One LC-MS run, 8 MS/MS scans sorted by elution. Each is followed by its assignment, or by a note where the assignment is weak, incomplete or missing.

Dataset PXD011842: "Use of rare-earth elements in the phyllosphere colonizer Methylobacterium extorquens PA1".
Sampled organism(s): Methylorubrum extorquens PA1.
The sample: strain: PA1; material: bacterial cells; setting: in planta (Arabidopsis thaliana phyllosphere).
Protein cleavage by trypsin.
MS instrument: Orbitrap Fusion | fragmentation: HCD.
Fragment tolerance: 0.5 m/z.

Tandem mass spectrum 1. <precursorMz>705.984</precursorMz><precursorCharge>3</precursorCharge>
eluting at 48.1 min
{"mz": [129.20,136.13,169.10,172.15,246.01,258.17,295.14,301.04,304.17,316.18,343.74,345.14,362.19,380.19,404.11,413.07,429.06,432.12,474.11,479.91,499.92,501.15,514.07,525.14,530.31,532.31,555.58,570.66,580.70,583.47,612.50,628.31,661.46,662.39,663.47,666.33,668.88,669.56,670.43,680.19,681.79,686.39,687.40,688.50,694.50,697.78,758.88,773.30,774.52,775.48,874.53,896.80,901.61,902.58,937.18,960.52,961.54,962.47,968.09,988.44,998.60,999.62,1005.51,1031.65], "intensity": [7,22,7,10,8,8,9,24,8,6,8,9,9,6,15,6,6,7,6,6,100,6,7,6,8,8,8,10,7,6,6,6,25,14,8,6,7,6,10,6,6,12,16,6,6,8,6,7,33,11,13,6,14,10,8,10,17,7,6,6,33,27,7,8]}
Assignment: [Carbamyl]-AGEMGGGSGNTGVPGASPAAEGNK
Assignment confidence: 40%
Ions assigned: 129.20 [y1-H2O]; 172.15 [b2]; 295.14 [y6 2+]; 301.04 [b3]; 343.74 [y7 2+]; 432.12 [b4]; 499.92 [y11 2+]; 686.39 [y7]; 773.30 [y8]; 901.61 [y10]; 902.58 [y10 M+1]; 998.60 [y11]; 999.62 [y11 M+1]

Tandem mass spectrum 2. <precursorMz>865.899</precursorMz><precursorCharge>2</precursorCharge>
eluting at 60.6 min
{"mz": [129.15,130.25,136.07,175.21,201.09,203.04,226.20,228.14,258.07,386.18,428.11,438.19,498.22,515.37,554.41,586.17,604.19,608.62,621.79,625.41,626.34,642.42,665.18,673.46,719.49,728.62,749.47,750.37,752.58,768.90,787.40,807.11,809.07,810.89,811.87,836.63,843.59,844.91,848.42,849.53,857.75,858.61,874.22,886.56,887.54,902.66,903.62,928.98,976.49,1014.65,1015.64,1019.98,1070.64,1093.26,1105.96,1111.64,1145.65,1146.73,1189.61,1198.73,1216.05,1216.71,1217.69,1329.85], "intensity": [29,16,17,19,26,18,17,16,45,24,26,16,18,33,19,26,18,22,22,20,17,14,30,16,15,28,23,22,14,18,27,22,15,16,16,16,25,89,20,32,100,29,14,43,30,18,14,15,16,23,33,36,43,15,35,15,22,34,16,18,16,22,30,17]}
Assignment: [Carbamyl]-DVQEAMQHQAEFVR
Assignment confidence: 70%
Ions assigned: 175.21 [y1]; 258.07 [b2]; 386.18 [b3]; 498.22 [b4-NH3]; 515.37 [b4]; 586.17 [b5]; 673.46 [y11 2+]; 749.47 [y6]; 857.75 [prec-NH3 2+]; 886.56 [y7]; 887.54 [y7 M+1]; 1014.65 [y8]; 1145.65 [y9]; 1216.71 [y10]

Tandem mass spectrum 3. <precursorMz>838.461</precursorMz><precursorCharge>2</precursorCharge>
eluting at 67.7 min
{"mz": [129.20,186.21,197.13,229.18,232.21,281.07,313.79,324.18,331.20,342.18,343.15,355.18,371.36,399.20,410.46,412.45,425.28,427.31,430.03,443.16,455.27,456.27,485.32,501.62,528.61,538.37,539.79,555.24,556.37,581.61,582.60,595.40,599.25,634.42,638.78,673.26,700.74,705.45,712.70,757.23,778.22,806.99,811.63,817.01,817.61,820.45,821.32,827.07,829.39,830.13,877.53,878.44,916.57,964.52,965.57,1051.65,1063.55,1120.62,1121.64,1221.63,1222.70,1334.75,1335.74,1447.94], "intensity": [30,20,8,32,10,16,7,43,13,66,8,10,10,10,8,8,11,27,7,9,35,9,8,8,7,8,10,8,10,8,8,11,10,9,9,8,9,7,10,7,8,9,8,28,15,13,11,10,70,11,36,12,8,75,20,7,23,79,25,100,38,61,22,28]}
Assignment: [Carbamyl]-GKIITGVSGGEFGVVGR
Assignment confidence: 85%
Ions assigned: 229.18 [b2]; 232.21 [y2]; 324.18 [b3-H2O]; 331.20 [y3]; 342.18 [b3]; 427.31 [a4]; 455.27 [b4]; 456.27 [b4 M+1]; 538.37 [b5-H2O]; 556.37 [b5]; 595.40 [b6-H2O]; 634.42 [y6]; 820.45 [y8]; 829.39 [prec-H2O 2+]; 877.53 [y9]; 878.44 [y9 M+1]; 964.52 [y10]; 965.57 [y10 M+1]; 1063.55 [y11]; 1120.62 [y12]; 1121.64 [y12 M+1]; 1221.63 [y13]; 1222.70 [y13 M+1]; 1334.75 [y14]; 1335.74 [y14 M+1]; 1447.94 [y15]

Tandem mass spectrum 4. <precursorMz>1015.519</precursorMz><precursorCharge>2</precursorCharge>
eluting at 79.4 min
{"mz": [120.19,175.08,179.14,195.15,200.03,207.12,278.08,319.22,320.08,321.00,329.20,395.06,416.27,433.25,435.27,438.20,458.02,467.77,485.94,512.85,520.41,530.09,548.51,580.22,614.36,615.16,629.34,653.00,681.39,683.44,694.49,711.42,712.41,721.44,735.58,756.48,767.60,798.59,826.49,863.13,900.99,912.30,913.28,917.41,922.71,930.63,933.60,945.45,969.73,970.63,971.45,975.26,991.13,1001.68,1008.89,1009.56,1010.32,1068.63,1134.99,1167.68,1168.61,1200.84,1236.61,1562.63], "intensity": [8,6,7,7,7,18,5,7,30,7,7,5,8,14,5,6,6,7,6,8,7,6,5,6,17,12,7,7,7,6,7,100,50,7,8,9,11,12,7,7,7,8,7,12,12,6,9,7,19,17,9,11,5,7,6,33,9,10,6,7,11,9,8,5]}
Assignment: [Carbamyl]-YLLSNTQVVGSNPPPGSTR
Assignment confidence: 90%
Ions assigned: 175.08 [y1]; 179.14 [a1]; 207.12 [b1]; 320.08 [b2]; 416.27 [b3-NH3]; 433.25 [b3]; 520.41 [b4]; 614.36 [y6]; 694.49 [y7-NH3]; 711.42 [y7]; 712.41 [y7 M+1]; 945.45 [b8-NH3]; 1068.63 [y11]; 1167.68 [y12]

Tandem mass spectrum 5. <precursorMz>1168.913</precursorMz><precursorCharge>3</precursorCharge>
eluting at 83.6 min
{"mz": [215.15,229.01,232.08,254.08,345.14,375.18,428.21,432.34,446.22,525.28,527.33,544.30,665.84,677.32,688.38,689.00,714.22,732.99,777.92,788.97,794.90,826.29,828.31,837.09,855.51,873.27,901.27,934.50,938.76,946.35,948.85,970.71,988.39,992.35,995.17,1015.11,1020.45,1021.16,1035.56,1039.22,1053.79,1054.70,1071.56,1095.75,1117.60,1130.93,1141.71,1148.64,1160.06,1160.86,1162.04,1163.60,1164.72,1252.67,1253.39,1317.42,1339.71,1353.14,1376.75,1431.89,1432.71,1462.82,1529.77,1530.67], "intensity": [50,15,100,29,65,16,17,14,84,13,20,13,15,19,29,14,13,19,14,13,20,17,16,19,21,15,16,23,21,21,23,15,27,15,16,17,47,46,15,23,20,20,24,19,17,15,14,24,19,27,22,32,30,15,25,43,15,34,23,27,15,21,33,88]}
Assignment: AC[Carbamidomethyl]ITPVSAAEGQEITTIEGLSPDGNHPVQVAWR picked at isotope +1
Assignment confidence: 90%
Ions assigned: 232.08 [b2]; 345.14 [b3]; 428.21 [b4-H2O or y7 2+]; 432.34 [y3]; 446.22 [b4]; 525.28 [b5-H2O]; 688.38 [y12 2+]; 855.51 [y7]; 992.35 [y8]; 1020.45 [y29 3+]; 1021.16 [b20 2+]; 1039.22 [y19 2+]; 1095.75 [y20 2+]; 1160.06 [y21 2+]; 1163.60 [y10]; 1164.72 [y10 M+1]; 1252.67 [y23 2+]; 1317.42 [y24 2+]; 1353.14 [y25 2+]; 1431.89 [y27 2+]; 1462.82 [y13]; 1529.77 [y29 2+]

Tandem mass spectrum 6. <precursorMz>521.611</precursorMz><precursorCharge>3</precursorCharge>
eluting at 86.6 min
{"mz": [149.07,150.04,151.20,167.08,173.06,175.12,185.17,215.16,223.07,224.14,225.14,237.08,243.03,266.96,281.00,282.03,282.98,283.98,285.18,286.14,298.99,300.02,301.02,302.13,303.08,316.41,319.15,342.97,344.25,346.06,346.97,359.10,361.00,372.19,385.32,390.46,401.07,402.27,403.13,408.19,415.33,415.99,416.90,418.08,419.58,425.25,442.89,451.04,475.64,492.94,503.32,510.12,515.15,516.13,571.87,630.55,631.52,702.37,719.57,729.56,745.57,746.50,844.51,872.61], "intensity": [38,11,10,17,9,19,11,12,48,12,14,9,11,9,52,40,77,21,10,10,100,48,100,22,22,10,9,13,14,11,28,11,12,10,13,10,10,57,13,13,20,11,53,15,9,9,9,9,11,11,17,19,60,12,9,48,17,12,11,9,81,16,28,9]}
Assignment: [Carbamyl]-AKFESLVDDLVQR
Assignment confidence: 85%
Ions assigned: 175.12 [y1]; 215.16 [a2]; 225.14 [b2-H2O]; 243.03 [b2]; 303.08 [y2]; 372.19 [b3-H2O]; 402.27 [y3]; 403.13 [y3 M+1]; 515.15 [y4]; 516.13 [y4 M+1]; 630.55 [y5]; 631.52 [y5 M+1]; 745.57 [y6]; 746.50 [y6 M+1]; 844.51 [y7]

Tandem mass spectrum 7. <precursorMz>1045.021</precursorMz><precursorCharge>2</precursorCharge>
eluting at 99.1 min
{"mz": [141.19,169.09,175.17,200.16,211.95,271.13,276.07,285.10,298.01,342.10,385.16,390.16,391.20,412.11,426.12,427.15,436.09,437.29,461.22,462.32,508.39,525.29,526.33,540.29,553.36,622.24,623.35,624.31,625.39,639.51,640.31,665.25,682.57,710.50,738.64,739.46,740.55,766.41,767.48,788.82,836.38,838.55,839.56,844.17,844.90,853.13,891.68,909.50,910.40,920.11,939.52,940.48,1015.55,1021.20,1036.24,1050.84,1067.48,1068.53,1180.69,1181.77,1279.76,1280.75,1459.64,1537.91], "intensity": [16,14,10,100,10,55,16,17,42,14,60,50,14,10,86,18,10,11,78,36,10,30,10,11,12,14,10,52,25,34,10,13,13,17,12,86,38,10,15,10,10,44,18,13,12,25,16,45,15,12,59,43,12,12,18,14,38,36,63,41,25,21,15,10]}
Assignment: [Carbamyl]-GVANPAEQVLQTVDYANTR
Assignment confidence: 85%
Ions assigned: 175.17 [y1]; 200.16 [b2]; 271.13 [b3]; 276.07 [y2]; 385.16 [b4]; 390.16 [y3]; 391.20 [y3 M+1]; 461.22 [y4]; 525.29 [a6]; 553.36 [b6]; 624.31 [y5]; 625.39 [y5 M+1]; 665.25 [b7-NH3]; 682.57 [b7]; 739.46 [y6]; 740.55 [y6 M+1]; 838.55 [y7]; 839.56 [y7 M+1]; 844.17 [y15-H2O 2+]; 853.13 [y15 2+]; 909.50 [b9]; 910.40 [b9 M+1]; 939.52 [y8]; 940.48 [y8 M+1]; 1036.24 [prec-H2O 2+]; 1067.48 [y9]; 1180.69 [y10]; 1181.77 [y10 M+1]; 1279.76 [y11]; 1280.75 [y11 M+1]

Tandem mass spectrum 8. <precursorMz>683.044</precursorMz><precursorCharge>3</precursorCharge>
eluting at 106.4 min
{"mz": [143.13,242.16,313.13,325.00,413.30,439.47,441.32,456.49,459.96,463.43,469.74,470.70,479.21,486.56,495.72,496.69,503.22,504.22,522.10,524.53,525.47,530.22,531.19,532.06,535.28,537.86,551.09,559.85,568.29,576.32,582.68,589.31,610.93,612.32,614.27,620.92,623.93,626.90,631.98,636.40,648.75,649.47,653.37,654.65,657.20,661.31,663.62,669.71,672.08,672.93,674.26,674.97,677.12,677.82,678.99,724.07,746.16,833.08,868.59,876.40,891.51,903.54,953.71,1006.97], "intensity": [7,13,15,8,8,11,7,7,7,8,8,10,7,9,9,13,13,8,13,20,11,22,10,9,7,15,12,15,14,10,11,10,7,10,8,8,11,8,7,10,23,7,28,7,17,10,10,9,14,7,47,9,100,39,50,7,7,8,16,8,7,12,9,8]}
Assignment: not identified